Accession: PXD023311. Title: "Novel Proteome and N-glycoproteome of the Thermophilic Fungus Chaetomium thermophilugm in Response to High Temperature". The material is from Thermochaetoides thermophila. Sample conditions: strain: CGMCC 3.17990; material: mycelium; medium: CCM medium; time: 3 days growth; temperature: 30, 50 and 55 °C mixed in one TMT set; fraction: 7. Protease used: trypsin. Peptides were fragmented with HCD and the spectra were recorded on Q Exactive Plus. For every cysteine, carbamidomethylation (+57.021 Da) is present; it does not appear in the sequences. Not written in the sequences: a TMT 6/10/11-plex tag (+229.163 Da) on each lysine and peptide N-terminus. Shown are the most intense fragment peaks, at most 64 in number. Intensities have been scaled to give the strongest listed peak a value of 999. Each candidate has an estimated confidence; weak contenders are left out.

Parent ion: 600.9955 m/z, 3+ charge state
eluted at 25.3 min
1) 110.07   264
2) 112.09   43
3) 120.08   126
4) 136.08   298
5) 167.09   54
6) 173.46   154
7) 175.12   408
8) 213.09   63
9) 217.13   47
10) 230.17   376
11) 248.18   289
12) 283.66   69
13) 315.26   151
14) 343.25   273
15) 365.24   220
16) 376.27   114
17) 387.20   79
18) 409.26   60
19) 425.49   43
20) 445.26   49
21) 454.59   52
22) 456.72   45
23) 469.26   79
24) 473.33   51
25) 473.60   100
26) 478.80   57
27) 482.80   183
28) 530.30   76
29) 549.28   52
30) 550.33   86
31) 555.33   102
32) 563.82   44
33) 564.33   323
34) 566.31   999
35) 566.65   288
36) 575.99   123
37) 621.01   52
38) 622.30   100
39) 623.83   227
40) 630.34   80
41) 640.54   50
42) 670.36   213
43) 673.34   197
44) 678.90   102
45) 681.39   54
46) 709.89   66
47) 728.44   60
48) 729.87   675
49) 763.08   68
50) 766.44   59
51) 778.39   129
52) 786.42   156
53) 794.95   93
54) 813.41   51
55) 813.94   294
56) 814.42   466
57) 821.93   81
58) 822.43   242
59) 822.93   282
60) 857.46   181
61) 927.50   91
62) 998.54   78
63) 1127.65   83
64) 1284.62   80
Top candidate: LPN(+0.98)DSGIAIFRPDR
Conf.: 0.98
Mods: deamidation on N3
Formula: C77[13C]4H130N21[15N]O24
Backbone bonds with an ion: 8 of 13
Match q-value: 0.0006
Stretches of unproven order: P2-N3, S5-G6, I9-R11, P12-D13
Labelled peaks:
112.09	imm R-NH3
120.08	imm F
175.12	y1
213.09	internal PN(+0.98)
230.17	cleaved tag
315.26	a1
343.25	b1
387.20	y3
555.33	b3
566.31	y10²⁺
623.83	y11²⁺
670.36	b4
673.34	y5-NH3
729.87	y13²⁺
786.42	y6-NH3
813.94	b13²⁺
814.42	b6
857.46	y7-NH3
927.50	b7
998.54	b8